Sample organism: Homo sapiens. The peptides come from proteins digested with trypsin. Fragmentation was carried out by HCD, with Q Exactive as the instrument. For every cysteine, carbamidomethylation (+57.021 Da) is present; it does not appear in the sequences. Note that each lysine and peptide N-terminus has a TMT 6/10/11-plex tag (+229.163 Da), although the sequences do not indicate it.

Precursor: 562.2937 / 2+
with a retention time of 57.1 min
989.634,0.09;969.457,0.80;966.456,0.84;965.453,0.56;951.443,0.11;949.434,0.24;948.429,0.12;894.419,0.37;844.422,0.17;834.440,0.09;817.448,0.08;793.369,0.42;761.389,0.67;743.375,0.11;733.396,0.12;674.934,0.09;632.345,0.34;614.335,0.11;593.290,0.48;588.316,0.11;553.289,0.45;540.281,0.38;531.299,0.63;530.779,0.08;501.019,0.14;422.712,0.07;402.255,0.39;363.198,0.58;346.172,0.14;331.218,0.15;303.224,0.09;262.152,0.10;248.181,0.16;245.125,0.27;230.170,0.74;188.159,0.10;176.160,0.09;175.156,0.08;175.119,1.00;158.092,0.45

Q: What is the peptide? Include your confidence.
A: TAETETSR
ID confidence: 99%
Next best: n/a

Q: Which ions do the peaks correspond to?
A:
- 158.092: y1-NH3
- 175.119: y1
- 230.170: tag ion
- 245.125: y2-NH3
- 262.152: y2
- 303.224: a1
- 331.218: b1
- 346.172: y3-NH3
- 363.198: y3
- 402.255: b2
- 531.299: b3
- 553.289: p-H2O(2+)
- 593.290: y5
- 614.335: b4-H2O
- 632.345: b4
- 733.396: a5
- 743.375: b5-H2O
- 761.389: b5
- 793.369: y7
- 844.422: b6-H2O